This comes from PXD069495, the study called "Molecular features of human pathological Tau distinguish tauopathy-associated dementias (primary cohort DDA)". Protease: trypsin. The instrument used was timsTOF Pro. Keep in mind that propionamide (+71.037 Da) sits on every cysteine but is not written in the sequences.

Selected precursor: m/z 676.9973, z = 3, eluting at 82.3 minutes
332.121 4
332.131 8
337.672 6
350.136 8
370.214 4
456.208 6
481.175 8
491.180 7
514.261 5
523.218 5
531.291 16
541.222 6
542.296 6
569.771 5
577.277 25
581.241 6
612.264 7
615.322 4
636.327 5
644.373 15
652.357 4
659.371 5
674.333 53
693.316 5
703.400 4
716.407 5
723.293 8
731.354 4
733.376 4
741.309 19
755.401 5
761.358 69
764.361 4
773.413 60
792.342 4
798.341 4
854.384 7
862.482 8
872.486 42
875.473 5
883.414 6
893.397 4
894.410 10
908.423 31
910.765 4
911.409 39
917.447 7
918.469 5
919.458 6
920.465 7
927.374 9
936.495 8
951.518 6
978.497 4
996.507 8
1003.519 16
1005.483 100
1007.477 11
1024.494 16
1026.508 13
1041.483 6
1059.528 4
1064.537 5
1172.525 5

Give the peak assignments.
577.277 (y4); 674.333 (y5); 337.672 (y5++); 761.358 (y6); 908.423 (y7); 1005.483 (y8); 541.222 (b5); 612.264 (b6); 741.309 (b7); 854.384 (b8); 911.409 (b9); 456.208 (b9++); 1024.494 (b10); 636.327 (y11-NH3++); 523.218 (b5-H2O); 723.293 (b7-H2O); 893.397 (b9-H2O); 1007.477 (b10-NH3); 883.414 (a9); 542.296 (PFSPL internal)

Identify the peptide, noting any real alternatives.
[Gln->pyro-Glu]-QGDKEAELGLPFSPLCDR
Chance of being right: 99%
Could also be: none